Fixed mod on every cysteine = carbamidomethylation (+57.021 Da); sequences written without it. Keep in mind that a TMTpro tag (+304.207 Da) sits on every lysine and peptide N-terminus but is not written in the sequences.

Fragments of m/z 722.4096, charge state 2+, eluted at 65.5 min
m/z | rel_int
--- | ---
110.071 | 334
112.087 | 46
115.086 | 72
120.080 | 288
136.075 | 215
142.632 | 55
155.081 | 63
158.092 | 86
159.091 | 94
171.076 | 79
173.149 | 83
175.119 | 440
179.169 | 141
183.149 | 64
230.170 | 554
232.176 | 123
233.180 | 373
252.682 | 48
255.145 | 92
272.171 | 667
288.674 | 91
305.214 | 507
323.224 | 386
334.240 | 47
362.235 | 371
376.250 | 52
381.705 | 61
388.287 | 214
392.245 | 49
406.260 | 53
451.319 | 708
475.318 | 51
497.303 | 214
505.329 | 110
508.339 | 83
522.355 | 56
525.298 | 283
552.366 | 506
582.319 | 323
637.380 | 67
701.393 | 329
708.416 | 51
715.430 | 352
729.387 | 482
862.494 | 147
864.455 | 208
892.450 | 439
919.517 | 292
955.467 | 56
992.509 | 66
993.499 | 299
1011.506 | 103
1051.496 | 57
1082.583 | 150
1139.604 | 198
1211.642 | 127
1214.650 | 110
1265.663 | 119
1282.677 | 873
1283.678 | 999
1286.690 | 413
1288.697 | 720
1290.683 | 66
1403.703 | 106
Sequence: GYGFYTK (confidence 0.99)
Formula: C57[13C]14H104N10[15N]4O17 | Calculated mass: 1442.8055 Da | Share of listed intensity explained: 41% | Bonds covered: 6 of 6 | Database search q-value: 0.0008 | From protein: Complement C1r subcomponent (C1R, P00736) | Protein positions: 683-689 | Organism: Homo sapiens
Peak labels: 451.319: y1+ | 305.214: tag ion | 552.366: y2+ | 729.387: b4+ | 892.450: b5+ | 362.235: b1+ | 715.430: y3+ | 701.393: a4+ | 582.319: b3+ | 993.499: b6+ | 919.517: y5+ | 120.080: imm. F | 525.298: b2+ | 136.075: imm. Y | 497.303: a2+ | 864.455: a5+ | 1082.583: y6+ | 862.494: y4+ | 334.240: a1+

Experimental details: The sample was obtained from Homo sapiens. Proteolytic enzyme: trypsin. Instrument: Orbitrap Exploris 480, HCD.